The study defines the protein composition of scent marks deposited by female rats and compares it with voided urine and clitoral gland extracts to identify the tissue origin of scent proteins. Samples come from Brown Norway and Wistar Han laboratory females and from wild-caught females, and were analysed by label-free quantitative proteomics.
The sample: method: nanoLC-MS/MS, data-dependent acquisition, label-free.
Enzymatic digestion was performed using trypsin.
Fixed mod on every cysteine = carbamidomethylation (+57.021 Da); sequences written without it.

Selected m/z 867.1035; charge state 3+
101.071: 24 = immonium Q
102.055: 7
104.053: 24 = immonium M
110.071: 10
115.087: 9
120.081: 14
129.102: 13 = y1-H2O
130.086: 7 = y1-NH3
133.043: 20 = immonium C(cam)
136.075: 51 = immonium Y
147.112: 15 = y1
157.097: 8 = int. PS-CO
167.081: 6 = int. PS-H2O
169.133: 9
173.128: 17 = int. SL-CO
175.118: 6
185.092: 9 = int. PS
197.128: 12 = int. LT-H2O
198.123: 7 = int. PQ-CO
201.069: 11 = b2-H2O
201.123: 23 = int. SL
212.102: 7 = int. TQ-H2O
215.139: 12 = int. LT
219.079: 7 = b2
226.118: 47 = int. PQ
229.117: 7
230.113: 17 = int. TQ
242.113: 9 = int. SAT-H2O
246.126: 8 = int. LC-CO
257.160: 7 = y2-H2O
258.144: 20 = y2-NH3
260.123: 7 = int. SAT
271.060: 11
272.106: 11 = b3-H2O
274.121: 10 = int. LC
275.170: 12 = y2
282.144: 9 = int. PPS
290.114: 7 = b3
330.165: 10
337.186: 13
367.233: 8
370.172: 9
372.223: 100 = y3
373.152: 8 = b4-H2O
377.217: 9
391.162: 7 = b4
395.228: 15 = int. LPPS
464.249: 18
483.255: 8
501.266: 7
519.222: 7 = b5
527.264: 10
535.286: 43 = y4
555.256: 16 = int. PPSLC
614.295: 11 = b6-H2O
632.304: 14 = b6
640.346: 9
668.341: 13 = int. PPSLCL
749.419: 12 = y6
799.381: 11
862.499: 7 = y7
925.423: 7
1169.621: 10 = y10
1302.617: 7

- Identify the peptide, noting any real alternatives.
  MSATQLPPSLCLMGSYLTIYPQK [99%]

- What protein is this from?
  Alpha-1B-glycoprotein (A1bg, Q9EPH1), residues 216 to 238.

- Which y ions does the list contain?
  y1, y2, y3, y4, y6, y7 and y10.

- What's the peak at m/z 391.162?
  m/z 391.162, ion b4, the first 4 residues (MSAT), charge 1+.

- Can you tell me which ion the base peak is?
  At m/z 372.223 the ion is y3, which denotes the last 3 residues (PQK), charge 1+.